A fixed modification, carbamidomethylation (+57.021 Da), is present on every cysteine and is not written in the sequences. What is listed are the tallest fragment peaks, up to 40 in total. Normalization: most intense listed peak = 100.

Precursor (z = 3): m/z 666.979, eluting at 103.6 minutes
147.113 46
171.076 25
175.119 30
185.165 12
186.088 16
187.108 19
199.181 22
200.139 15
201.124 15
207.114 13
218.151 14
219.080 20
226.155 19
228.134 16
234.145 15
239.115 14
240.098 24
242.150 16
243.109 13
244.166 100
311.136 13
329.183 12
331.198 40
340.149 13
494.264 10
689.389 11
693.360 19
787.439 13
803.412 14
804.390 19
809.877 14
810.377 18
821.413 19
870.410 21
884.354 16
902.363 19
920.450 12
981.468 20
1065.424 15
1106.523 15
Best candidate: QDYHEASAYIQAQFEAK
Estimated confidence: highly likely, 90%
Not ruled out: nothing close
Modified residues: none
Theoretical neutral mass: 1997.9119 Da
Explained intensity: 29%
Cleavages seen: 7 of 16
Species: Caenorhabditis elegans
Neutral mass: 1997.915 Da
Order not fixed by the main ion series: Q1-A8, A12-Q13, F14-E15
Assigned peaks:
ion	m/z
y1	147.113
y2-H2O	200.139
y2-NH3	201.124
y2	218.151
y3-H2O	329.183
y4	494.264
y6	693.360
y7-H2O	803.412
y7-NH3	804.390
y7	821.413
b8-H2O	884.354
b8	902.363
b9	1065.424

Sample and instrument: The study's record names Caenorhabditis elegans and Homo sapiens. Digestion protease: trypsin. MS instrument: Q Exactive HF | fragmentation: HCD.